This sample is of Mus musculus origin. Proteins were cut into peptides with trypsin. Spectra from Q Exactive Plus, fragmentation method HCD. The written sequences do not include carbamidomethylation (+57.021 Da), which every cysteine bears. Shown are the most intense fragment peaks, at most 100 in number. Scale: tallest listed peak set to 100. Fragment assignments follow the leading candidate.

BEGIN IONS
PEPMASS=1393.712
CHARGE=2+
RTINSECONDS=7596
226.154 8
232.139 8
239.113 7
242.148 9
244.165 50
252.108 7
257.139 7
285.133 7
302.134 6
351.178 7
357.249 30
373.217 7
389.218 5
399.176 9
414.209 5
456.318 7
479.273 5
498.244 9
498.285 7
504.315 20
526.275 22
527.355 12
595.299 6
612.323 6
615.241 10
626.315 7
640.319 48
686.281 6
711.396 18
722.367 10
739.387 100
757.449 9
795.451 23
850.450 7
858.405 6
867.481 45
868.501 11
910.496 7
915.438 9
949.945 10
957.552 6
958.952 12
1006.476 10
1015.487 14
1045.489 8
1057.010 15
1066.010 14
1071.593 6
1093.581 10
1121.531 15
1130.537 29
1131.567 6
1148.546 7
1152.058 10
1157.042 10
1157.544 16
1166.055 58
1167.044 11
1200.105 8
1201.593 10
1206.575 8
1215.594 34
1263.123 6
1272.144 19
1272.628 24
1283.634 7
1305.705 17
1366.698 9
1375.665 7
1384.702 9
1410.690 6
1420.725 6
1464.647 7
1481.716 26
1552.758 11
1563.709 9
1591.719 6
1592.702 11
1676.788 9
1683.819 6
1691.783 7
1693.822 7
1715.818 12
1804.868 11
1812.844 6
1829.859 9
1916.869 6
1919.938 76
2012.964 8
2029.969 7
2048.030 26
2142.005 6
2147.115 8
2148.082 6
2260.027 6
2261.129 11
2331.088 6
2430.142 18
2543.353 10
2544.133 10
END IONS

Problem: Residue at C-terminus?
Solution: Lysine, symbol K.

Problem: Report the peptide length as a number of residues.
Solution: 24 residues long.

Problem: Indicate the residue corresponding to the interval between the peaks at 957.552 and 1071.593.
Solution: The step is 114.041; asparagine (N) has residue mass 114.043 and matches it.

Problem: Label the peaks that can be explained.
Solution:
y2 +PK 244.165
y3 +L 357.249
y4 +V 456.318
y5 +A 527.355
y7 +TE 757.449
y9 +SL 957.552
y10 +N 1071.593
y12 +AY 1305.705
y13 +D 1420.725
y15 +CL 1693.822
y17 +PE 1919.938
y18 +K 2048.030
y19 +V 2147.115
y20 +N 2261.129
b2 +IQ 242.148
b3 +F 389.218
b4 +H 526.275
b5 +N 640.319
b6 +V 739.387
b7 +K 867.481
b9 +PE 1093.581
b11 +CL 1366.698
b12 +D 1481.716
b13 +A 1552.758
b14 +Y 1715.818
b14^2 858.405
b15 +N 1829.859
b15^2 915.438
b16 +S 1916.869
b16^2 958.952
b17 +L 2029.969
b17^2 1015.487
b18^2 +T 1066.010
b19 +E 2260.027
b19^2 1130.537
b20 +A 2331.088
b20^2 1166.055
b21 +V 2430.142
b21^2 1215.594
b22^2 +L 1272.144
y2-H2O 226.154
y15-NH3 1676.788
y16-H2O 1804.868
b6-NH3 722.367
b7-NH3 850.450
b15-NH3 1812.844
b16-H2O^2 949.945
b17-NH3 2012.964
b17-H2O^2 1006.476
b18-H2O^2 1057.010
b19-H2O^2 1121.531
b20-H2O^2 1157.042
b20-NH3^2 1157.544
b21-H2O^2 1206.575
b22-H2O^2 1263.123
a4 498.285
a5 612.323
a6 711.396
p-H2O^2 1384.702
internal-HN 252.108
internal-FH-CO 257.139
internal-FH 285.133
internal-TEA 302.134
internal-HNV 351.178
internal-FHN 399.176
internal-HNVK 479.273
internal-FHNV 498.244
internal-PECLD 615.241
internal-PECLDA 686.281

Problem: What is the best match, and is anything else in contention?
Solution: IQFHNVKPECLDAYNSLTEAVLPK (confidence 0.99)